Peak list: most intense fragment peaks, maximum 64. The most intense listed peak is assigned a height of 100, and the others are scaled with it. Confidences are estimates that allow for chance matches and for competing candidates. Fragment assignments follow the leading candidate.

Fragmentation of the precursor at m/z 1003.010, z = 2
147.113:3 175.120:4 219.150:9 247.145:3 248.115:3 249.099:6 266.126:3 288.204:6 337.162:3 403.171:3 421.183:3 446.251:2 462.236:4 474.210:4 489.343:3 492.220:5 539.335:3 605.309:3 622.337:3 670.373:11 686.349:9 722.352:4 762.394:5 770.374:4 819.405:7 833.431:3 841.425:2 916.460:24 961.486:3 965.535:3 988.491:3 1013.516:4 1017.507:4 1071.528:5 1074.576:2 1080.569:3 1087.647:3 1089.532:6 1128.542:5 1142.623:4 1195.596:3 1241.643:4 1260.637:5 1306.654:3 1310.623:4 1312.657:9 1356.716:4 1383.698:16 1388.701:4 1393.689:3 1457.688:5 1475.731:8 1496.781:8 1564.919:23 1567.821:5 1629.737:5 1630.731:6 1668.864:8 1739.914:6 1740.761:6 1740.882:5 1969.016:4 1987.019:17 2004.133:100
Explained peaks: 175.120 is y1, 539.335 is y5, 670.373 is y6, 1013.516 is y9, 1128.542 is y10, 1241.643 is y11, 1312.657 is y12, 1383.698 is y13, 1496.781 is y14, 1567.821 is y15, 1668.864 is y16, 1739.914 is y17, 266.126 is b2, 337.162 is b3, 622.337 is b6, 248.115 is b2-H2O, 249.099 is b2-NH3, 421.183 is b4-NH3, 492.220 is b5-NH3, 605.309 is b6-NH3
Proposed sequence: QHATAIAALDEVDMPAPVR - 0.99
Calculated monoisotopic mass: 2004.0099 Da
Cleavages seen: 12 of 18
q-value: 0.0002
Organism: Streptomyces rimosus
Measured neutral mass: 2004.005 Da
Order not shown by the fragments: Q1-H2, E11-D13, P15-V18

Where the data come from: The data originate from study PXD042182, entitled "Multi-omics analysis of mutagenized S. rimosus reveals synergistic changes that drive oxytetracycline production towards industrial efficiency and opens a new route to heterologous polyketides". Origin (species): Streptomyces rimosus subsp. rimosus. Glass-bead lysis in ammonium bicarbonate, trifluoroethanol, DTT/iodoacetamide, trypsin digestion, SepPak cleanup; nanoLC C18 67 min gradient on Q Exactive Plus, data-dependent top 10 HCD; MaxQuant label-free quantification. Proteolytic enzyme: trypsin. Note that fragments of known charge are reported as if singly charged.